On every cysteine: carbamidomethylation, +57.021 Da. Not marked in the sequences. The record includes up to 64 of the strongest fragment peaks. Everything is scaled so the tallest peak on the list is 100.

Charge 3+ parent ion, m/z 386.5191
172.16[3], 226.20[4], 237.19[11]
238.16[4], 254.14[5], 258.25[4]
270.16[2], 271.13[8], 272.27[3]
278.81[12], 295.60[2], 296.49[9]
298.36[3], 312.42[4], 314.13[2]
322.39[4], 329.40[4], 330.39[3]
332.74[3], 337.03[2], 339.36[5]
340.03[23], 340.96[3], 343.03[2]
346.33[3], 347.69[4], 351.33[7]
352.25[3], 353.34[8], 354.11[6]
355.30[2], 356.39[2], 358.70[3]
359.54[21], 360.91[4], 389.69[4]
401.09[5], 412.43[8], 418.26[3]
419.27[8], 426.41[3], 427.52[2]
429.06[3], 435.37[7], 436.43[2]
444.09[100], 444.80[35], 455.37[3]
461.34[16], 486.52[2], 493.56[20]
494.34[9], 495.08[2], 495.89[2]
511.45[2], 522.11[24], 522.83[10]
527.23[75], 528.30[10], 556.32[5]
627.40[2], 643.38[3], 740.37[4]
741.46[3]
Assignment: NGVM(ox)PSHFSR(+10)
Conf.: high
Modified residues: oxidation on M4 and a heavy SILAC label on R10
Chemical formula: C42[13C]6H74N12[15N]4O15S
Intensity explained: 34%
Cleavages seen: 7 of 9
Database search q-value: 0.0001
Precursor neutral mass: 1156.535 Da
Marked peaks:
m/z 444.09: y7(2+) or b8(2+)
m/z 522.11: y9(2+)
m/z 493.56: y8(2+)
m/z 278.81: y4(2+)
m/z 419.27: y3
m/z 271.13: b3
m/z 556.32: y4
m/z 740.37: y6
m/z 418.26: b4
m/z 172.16: b2
m/z 643.38: y5

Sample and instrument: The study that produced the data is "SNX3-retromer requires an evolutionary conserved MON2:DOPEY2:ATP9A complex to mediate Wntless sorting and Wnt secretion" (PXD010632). Taxon: Homo sapiens. The proteins were cleaved with trypsin. Acquisition: CID on LTQ Orbitrap Velos. Fragment m/z values are accurate only to about 0.5.